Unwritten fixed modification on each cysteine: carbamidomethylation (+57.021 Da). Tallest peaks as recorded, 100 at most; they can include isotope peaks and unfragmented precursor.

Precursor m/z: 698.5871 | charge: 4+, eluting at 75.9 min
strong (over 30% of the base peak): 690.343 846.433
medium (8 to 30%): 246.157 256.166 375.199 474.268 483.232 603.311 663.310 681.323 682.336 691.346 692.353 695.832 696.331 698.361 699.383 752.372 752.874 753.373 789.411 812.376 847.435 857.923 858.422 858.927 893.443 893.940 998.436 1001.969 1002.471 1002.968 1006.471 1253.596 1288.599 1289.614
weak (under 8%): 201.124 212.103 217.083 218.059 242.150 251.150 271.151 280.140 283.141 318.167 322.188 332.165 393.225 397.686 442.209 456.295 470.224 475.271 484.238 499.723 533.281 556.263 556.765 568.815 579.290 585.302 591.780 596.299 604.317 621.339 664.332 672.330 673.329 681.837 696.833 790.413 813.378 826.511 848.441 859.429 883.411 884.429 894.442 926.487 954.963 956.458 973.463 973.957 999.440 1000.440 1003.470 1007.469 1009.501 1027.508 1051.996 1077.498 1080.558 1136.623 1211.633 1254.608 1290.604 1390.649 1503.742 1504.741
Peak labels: y2 (246.157); y3 (375.199); y4 (474.268); y5 (603.311); y6 (690.343); y7 (789.411); y8 (846.433); y9 (1006.471); y10 (1077.498); y12 (1288.599); y18++ (954.963); b2 (271.151); b4 (483.232); b6 (681.323); b7 (812.376); b8 (883.411); b8++ (442.209); b9 (998.436); b9++ (499.723); b10++ (556.263); b11++ (591.780); b12 (1253.596); b13 (1390.649); b13++ (695.832); b14 (1503.742); b14++ (752.372); b16++ (857.923); b17++ (893.443); b18++ (973.463); b19++ (1001.969); y5-H2O (585.302); y6-H2O (672.330); b6-H2O++ (332.165); b7-H2O++ (397.686); b17-H2O++ (884.429); int. NP (212.103); int. SE (217.083); int. CG (218.059); int. HL (251.150); int. LAA (256.166); int. AAH (280.140); int. PNA (283.141); int. AHL (322.188); int. LAAH (393.225); y4 M+1 (475.271); b4 M+1 (484.238); b10++ M+1 (556.765); y5 M+1 (604.317); y6-H2O M+1 (673.329); y6 M+1 (691.346); y6 M+2 (692.353); b13++ M+1 (696.331); b13++ M+2 (696.833); b14++ M+1 (752.874); b14++ M+2 (753.373); y7 M+1 (790.413); b7 M+1 (813.378); y8 M+1 (847.435); y8 M+2 (848.441); b16++ M+1 (858.422); b16++ M+2 (858.927); b16++ M+3 (859.429); b17++ M+1 (893.940); b17++ M+2 (894.442); b18++ M+1 (973.957); b9 M+1 (999.440); b9 M+2 (1000.440); b19++ M+1 (1002.471); b19++ M+2 (1002.968); b19++ M+3 (1003.470); y9 M+1 (1007.469); b12 M+1 (1254.608); y12 M+1 (1289.614); b14 M+1 (1504.741)
Candidate: RNPDPTMADLAAHLPNACGVSEVEAR
P(correct): 99%
PTMs: only the fixed ones
Molecular formula: C115H187N37O40S2
Monoisotopic mass: 2790.3177 Da
Error: +0.6 ppm
Share of listed intensity explained: 83%
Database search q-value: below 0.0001
Measured neutral mass: 2790.319 Da

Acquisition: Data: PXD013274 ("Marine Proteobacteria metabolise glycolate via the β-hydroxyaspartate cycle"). Material from Paracoccus denitrificans PD1222 was analysed. Sample conditions: strain: PD1222; material: cells; time: mid-exponential phase; extract: SDS lysate, tryptic peptides (SP3). Digested with trypsin. Measured on Q Exactive.